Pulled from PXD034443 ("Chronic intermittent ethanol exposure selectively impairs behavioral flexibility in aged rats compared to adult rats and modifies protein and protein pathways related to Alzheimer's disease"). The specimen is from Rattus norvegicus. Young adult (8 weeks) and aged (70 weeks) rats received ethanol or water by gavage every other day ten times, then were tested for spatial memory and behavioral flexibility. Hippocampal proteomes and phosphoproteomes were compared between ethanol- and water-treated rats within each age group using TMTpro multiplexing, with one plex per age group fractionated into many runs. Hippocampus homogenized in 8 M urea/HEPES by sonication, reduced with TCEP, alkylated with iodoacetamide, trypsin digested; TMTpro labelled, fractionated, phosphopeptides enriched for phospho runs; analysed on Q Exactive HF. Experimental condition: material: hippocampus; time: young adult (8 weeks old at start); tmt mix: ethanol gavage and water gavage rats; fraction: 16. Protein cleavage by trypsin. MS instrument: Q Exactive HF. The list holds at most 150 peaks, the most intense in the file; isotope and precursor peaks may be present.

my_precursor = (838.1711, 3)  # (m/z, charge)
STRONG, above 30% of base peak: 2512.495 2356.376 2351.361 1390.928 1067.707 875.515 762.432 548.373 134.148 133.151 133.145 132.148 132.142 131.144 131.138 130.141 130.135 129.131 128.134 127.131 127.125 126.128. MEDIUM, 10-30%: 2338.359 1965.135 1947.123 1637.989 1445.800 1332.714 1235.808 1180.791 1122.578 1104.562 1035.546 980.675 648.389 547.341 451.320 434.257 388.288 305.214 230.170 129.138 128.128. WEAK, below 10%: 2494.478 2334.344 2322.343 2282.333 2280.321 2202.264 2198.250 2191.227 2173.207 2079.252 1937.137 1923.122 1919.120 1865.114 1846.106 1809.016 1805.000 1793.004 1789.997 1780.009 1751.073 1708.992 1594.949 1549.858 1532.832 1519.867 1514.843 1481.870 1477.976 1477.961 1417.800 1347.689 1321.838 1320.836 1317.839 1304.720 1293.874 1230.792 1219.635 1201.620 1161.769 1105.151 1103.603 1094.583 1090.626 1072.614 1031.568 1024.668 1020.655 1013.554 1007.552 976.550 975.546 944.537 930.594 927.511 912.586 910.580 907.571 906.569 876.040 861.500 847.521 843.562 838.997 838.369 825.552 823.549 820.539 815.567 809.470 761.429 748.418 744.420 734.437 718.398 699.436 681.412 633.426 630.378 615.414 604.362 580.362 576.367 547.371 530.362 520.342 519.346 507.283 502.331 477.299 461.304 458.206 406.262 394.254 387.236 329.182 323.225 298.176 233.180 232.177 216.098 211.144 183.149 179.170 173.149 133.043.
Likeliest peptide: [TMTpro]-ELTNIC[Carbamidomethyl]SPIISK[TMTpro]PK[TMTpro]
Certainty: almost certain
Close rivals: -
Modifications: a TMTpro tag on the N-terminus, carbamidomethylation on C6, a TMTpro tag on K12 and a TMTpro tag on K14
Calculated monoisotopic mass: 2511.4916 Da
Precursor error: -0.1 ppm
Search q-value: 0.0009
Source protein: Heat shock 70 kDa protein 4 (Hspa4, O88600)
Measured neutral mass: 2511.491 Da
Annotation:
m/z 126.128: reporter ion
m/z 127.125: reporter ion
m/z 127.131: reporter ion
m/z 128.128: reporter ion
m/z 128.134: reporter ion
m/z 129.131: reporter ion
m/z 129.138: reporter ion
m/z 130.135: reporter ion
m/z 130.141: reporter ion
m/z 131.138: reporter ion
m/z 131.144: reporter ion
m/z 132.142: reporter ion
m/z 132.148: reporter ion
m/z 133.043: C(cam) immonium
m/z 133.145: reporter ion
m/z 133.151: reporter ion
m/z 134.148: reporter ion
m/z 183.149: int. PI-CO
m/z 211.144: int. PI
m/z 216.098: int. TN
m/z 298.176: int. SPI
m/z 305.214: tag ion
m/z 329.182: int. LTN
m/z 406.262: a1
m/z 434.257: b1
m/z 451.320: y1
m/z 458.206: int. IC[Carbamidomethyl]SP
m/z 502.331: int. SK[TMTpro]-H2O
m/z 519.346: a2
m/z 520.342: int. SK[TMTpro]
m/z 530.362: y2-H2O
m/z 547.341: b2
m/z 548.373: y2
m/z 615.414: int. ISK[TMTpro]-H2O
m/z 630.378: b3-H2O
m/z 633.426: int. ISK[TMTpro]
m/z 648.389: b3
m/z 734.437: a4
m/z 744.420: b4-H2O
m/z 762.432: b4
m/z 843.562: int. PIISK[TMTpro]
m/z 847.521: a5
m/z 875.515: b5
m/z 876.040: y10++
m/z 980.675: y3
m/z 1007.552: a6
m/z 1035.546: b6
m/z 1067.707: y4
m/z 1094.583: a7
m/z 1104.562: b7-H2O
m/z 1122.578: b7
m/z 1180.791: y5
m/z 1201.620: b8-H2O
m/z 1219.635: b8
m/z 1293.874: y6
m/z 1304.720: a9
m/z 1332.714: b9
m/z 1390.928: y7
m/z 1417.800: a10
m/z 1445.800: b10
m/z 1477.961: y8
m/z 1532.832: b11
m/z 1637.989: y9
m/z 1751.073: y10
m/z 1865.114: y11
m/z 1937.137: a12
m/z 1947.123: b12-H2O
m/z 1965.135: b12
m/z 2079.252: y13
m/z 2512.495: precursor